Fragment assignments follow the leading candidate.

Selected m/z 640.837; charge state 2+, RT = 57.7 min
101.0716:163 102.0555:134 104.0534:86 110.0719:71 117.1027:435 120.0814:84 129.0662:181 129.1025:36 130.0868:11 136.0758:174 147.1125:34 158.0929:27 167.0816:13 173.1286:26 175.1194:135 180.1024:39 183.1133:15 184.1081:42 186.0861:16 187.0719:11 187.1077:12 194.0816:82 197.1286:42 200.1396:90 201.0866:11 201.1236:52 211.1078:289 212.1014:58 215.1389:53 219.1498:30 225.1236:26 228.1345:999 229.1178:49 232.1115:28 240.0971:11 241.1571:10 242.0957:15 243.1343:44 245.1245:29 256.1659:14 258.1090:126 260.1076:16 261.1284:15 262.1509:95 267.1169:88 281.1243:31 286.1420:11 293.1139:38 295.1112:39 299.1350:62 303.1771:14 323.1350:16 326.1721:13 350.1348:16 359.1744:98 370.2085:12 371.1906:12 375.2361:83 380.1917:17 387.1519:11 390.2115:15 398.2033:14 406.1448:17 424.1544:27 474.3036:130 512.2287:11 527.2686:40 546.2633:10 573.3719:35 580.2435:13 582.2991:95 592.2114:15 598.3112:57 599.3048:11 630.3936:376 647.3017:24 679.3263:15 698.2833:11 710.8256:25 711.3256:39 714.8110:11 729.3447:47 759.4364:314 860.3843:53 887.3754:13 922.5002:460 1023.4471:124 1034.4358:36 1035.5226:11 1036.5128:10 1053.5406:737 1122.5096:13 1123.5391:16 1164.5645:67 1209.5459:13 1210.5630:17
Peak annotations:
immonium Q 101.0716
immonium E 102.0555
immonium M 104.0534
immonium Y 136.0758
y1-NH3 158.0929
internal-IS-CO 173.1286
y1 175.1194
internal-IS-H2O 183.1133
internal-EG 187.0719
a2 200.1396
internal-IS 201.1236
b2-NH3 211.1078
b2 228.1345
internal-QM-CO 232.1115
y2-NH3 245.1245
internal-GVV 256.1659
internal-QM 260.1076
y2 262.1509
internal-MY-CO 267.1169
internal-EGV 286.1420
internal-YE 293.1139
internal-MY 295.1112
internal-YEG 350.1348
b3 359.1744
y3 375.2361
internal-MYE-H2O 406.1448
internal-MYE 424.1544
y4 474.3036
y9^2 527.2686
y5 573.3719
y10-H2O^2 582.2991
y6 630.3936
y7 759.4364
y8 922.5002
y9-H2O 1035.5226
y9-NH3 1036.5128
y9 1053.5406
y10-NH3 1164.5645
Interpretation: VQMYEGVVISR
Reliability: 99%
Monoisotopic mass: 1279.6595 Da | Share of listed intensity explained: 68% | Bonds covered: 9 of 10 | Protein match: Large ribosomal subunit protein bL19 (rplS, A1B8V6) | Location: 42-52 | Taxon: Paracoccus denitrificans | Order not fixed by the main ion series: V1-Q2
Probable co-eluting peptide: GAELEPNSVYMMAHSGAR [z=3] - b2 129.0662, b3 258.1090, y3 303.1771, b4 371.1906, y4 390.2115, y7 729.3447, y8 860.3843, y9 1023.4471, y11 1209.5459

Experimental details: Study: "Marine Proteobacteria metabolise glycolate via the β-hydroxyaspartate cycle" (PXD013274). Sample source (organism): Paracoccus denitrificans PD1222. Experimental condition: strain: PD1222; material: cells; time: mid-exponential phase; extract: SDS lysate, tryptic peptides (SP3). The digestion used trypsin. MS instrument: Q Exactive.